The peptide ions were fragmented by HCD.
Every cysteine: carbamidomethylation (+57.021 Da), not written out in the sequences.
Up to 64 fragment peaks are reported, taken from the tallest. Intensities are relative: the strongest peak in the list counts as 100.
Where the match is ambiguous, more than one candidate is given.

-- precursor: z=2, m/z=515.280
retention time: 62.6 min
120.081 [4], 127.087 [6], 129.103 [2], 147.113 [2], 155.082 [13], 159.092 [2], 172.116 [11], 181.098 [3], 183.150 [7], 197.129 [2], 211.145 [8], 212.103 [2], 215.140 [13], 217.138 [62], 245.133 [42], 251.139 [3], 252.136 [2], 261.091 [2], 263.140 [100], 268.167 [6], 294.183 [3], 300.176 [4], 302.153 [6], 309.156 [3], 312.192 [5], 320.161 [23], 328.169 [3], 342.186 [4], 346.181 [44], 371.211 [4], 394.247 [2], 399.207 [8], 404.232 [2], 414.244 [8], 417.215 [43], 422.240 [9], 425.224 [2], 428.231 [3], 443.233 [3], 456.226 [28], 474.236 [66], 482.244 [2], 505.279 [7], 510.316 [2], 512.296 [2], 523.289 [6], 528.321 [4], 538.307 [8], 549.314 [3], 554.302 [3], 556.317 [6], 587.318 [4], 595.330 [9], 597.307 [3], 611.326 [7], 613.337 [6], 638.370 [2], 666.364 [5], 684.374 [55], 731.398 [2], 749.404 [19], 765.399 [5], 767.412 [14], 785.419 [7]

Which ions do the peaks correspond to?
263.140 y2
474.236 y5
217.138 a2
684.374 y7
346.181 b3
417.215 y4
245.133 b2
320.161 y3
749.404 b8-18
767.412 b8
155.082 internal GP
215.140 internal LT
422.240 internal PLGPG
595.330 b6-18
538.307 b5-18
211.145 internal PL
183.150 internal PL-28
785.419 y8
268.167 internal PLG
127.087 internal GP-28
556.317 b5
613.337 b6
302.153 y3-18
312.192 internal LTP
120.081 immonium F
587.318 y6
528.321 a5
294.183 internal LTP-18
443.233 b4
309.156 internal GPGP
328.169 b3-18
425.224 b4-18
212.103 internal GPG
197.129 internal LT-18
252.136 internal PGP

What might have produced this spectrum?
MLTPLGPGPF (fairly confident)

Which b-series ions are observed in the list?
b2, b3, b4, b5, b6 and b8.

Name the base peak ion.
It is y2 at m/z 263.140: the last 2 residues (PF), charge 1+.

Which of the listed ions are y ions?
y2, y3, y4, y5, y6, y7 and y8.